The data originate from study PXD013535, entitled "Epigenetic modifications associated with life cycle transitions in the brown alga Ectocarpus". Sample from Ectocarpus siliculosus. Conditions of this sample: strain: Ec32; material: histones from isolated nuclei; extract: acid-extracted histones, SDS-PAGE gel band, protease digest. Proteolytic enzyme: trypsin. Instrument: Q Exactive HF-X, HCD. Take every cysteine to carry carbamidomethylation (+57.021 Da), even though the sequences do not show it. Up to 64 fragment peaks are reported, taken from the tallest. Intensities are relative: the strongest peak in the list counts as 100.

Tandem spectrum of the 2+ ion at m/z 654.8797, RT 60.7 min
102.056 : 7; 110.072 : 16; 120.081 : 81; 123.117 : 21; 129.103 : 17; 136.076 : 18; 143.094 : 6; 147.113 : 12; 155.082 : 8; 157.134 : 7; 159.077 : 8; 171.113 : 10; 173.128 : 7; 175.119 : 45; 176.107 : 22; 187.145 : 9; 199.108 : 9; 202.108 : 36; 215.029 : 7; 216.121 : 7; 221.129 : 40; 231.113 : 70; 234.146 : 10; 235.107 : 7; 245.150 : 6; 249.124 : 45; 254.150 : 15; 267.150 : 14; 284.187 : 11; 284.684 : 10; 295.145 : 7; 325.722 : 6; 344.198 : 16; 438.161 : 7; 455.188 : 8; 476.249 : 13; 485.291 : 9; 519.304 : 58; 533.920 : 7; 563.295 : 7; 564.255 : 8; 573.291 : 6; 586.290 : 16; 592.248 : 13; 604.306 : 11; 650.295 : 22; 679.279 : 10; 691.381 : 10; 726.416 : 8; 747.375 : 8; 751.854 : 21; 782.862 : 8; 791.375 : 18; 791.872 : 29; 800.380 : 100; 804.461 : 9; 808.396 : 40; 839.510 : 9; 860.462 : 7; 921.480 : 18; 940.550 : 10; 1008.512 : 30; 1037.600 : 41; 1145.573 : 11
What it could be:
1) ASIPTIEHLLSK - 99%
Matched intensity: 17%
Cleavages seen: 6 of 11
Order taken from the database: A1-S2, T5-I6, E7-L10
Matched peaks:
* 519.304 = y9++
* 1037.600 = y9
* 129.103 = y1-H2O
* 110.072 = imm. H
* 254.150 = b3-H2O
* 147.113 = y1
* 234.146 = y2
* 940.550 = y8
* 159.077 = b2
* 726.416 = y6
* 102.056 = imm. E